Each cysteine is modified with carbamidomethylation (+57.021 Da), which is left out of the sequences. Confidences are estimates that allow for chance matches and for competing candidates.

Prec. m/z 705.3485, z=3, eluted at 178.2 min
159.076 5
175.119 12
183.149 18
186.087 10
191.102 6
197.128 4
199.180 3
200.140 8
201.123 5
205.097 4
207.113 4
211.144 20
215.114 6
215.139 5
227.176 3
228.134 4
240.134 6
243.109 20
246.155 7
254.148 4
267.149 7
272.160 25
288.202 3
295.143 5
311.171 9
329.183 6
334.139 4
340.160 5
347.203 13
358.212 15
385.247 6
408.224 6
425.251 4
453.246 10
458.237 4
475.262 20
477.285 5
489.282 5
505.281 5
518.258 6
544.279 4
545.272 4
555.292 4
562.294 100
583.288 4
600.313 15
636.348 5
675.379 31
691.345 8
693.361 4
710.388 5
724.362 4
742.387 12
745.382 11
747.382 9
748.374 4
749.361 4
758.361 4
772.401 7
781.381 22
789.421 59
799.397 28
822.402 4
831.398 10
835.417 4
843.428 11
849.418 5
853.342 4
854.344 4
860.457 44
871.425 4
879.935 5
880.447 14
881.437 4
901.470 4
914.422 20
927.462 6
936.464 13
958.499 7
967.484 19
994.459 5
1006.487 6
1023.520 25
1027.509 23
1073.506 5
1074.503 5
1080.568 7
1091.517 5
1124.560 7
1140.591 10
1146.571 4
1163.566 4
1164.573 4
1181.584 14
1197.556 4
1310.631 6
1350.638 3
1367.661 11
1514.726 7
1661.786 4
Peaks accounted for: int GT (159.076) | y1 (175.119) | int PL-CO (183.149) | int GQ (186.087) | int NL-CO (200.140) | int LS (201.123) | int FG (205.097) | int PL (211.144) | a3 (215.114) | int NL (228.134) | b3 (243.109) | y2 (246.155) | int FF-CO (267.149) | int FF (295.143) | y6-H2O^2 (329.183) | int FGE (334.139) | b4 (340.160) | y3 (347.203) | int PLF (358.212) | a5 (425.251) | b5 (453.246) | y4-NH3 (458.237) | y4 (475.262) | int PLFF (505.281) | y5-H2O (544.279) | y5-NH3 (545.272) | y5 (562.294) | b6-NH3 (583.288) | b6 (600.313) | y6 (675.379) | int PLFFGE (691.345) | b7 (747.382) | y7-NH3 (772.401) | y7 (789.421) | y15^2 (831.398) | y8-NH3 (843.428) | y8 (860.457) | y17-H2O^2 (927.462) | y17^2 (936.464) | y9-NH3 (1006.487) | y9 (1023.520) | b11-H2O (1073.506) | b11-H2O iso1 (1074.503) | b11 (1091.517) | y10 (1124.560) | y11-NH3 (1164.573) | y11 (1181.584) | y12 (1310.631) | y13-NH3 (1350.638) | y13 (1367.661) | y14 (1514.726) | y15 (1661.786)
Hits:
1) GGQPLFFGEGTYANLSQTAR: 99%
Modified residues: none; Monoisotopic mass: 2113.0229 Da; Share of listed intensity explained: 64%; Cleavages seen: 17 of 19; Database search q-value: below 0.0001; Observed mass: 2113.024 Da

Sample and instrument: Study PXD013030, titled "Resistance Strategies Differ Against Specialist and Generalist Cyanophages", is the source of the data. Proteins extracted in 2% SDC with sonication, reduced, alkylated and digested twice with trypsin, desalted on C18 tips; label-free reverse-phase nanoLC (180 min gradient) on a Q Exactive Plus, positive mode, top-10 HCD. The protease here was trypsin. For these spectra the fragmentation method was HCD.